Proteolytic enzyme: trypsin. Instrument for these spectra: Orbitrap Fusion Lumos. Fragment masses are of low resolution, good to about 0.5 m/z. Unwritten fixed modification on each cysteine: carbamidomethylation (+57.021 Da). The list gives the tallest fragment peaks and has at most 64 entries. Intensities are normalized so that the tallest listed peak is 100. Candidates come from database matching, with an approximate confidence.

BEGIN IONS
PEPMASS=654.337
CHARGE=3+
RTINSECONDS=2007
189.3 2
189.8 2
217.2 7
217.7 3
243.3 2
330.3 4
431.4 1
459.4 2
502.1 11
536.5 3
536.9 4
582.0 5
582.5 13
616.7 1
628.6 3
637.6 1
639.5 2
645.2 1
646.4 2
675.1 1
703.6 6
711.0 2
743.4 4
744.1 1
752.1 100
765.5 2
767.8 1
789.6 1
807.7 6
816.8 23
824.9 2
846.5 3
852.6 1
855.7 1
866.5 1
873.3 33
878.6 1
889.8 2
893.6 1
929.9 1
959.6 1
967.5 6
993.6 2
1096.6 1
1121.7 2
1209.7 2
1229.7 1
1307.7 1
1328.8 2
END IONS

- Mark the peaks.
  752.1 y13(2+)
873.3 y15(2+)
816.8 y14(2+)
217.2 b2
807.7 y14-H2O(2+)
703.6 y12(2+)
582.0 y9(2+)
330.3 b3
536.5 y4
459.4 b4
639.5 y10(2+)

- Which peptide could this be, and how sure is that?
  {"SELEPGADLRIEDVYVR": 0.99}